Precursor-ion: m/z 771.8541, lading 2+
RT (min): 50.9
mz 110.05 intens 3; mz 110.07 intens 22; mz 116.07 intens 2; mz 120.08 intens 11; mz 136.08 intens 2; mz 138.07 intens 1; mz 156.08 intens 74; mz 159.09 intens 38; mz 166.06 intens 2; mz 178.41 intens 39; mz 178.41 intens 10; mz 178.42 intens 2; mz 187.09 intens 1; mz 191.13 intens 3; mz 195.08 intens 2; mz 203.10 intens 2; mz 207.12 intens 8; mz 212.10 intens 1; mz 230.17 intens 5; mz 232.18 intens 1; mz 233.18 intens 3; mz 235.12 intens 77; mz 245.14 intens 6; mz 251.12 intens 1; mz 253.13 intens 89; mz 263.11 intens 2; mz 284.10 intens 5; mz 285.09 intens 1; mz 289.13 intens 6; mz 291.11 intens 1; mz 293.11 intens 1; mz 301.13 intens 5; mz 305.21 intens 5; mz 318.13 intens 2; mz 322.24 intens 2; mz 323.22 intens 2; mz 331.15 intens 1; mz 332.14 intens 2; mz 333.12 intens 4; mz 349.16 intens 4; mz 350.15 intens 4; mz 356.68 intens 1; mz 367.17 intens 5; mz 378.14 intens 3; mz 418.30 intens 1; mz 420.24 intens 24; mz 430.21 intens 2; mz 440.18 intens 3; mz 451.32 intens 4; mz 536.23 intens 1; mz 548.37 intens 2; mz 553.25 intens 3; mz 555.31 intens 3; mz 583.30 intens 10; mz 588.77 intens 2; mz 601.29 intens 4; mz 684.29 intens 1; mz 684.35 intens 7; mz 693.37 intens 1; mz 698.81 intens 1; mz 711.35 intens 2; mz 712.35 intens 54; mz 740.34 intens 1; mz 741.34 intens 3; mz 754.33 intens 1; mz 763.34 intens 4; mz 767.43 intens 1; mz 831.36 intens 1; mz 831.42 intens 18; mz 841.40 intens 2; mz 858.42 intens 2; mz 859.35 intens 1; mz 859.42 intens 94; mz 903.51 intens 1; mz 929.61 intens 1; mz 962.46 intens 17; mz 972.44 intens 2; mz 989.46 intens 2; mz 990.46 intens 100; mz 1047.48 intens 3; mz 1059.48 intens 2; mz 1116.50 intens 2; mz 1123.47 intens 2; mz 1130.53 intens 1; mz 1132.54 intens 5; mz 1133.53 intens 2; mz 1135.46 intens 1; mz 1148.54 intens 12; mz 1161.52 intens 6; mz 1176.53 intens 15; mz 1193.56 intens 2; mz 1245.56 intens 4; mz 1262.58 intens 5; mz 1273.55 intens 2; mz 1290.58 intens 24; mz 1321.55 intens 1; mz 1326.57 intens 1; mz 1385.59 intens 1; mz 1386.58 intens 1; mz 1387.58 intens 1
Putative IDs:
* [+304.2071]-DYEFMWNPH | near certain
Mass error: +0.2 ppm; Explained intensity: 80%; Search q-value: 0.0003; Protein: Creatine kinase B-type (CKB, P12277); Protein's organism: Homo sapiens; Observed mass: 1541.694 Da; Termini: one end was not made by the enzyme; Stretches of unproven order: none
Annotated peaks: 990.46 is b5, 859.42 is b4, 253.13 is y2, 235.12 is y2-H2O, 156.08 is y1, 712.35 is b3, 159.09 is immonium W, 1290.58 is b7, 420.24 is b1, 110.07 is immonium H, 831.42 is a4, 962.46 is a5, 1176.53 is b6, 1148.54 is a6, 120.08 is immonium F, 583.30 is b2, 684.35 is a3, 367.17 is y3, 1262.58 is a7, 305.21 is tag ion, 301.13 is WN internal, 350.15 is y3-NH3, 763.34 is p-NH3++, 349.16 is y3-H2O, 555.31 is a2, 440.18 is YEF internal, 553.25 is y4, 1273.55 is b7-NH3, 972.44 is b5-H2O, 318.13 is MW internal, 841.40 is b4-H2O, 1123.47 is y8, 136.08 is immonium Y, 536.23 is y4-NH3, 138.07 is y1-H2O, 212.10 is NP internal, 684.29 is y5, 293.11 is YE internal, 831.36 is y6

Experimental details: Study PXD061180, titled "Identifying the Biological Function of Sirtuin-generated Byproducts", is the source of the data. The biological source of the sample is Homo sapiens. Sample conditions: strain: HCT116; material: cell lysate; extract: soluble fraction after 48-58 °C heat gradient; multiplexed treatments: water control, O-acetyl-ADP-ribose, ADP-ribose, nicotinamide, NAD, AMP (1 mM each). Enzyme used for proteolysis: trypsin. The mass spectrometer used was Orbitrap Fusion Lumos, with HCD as the fragmentation method.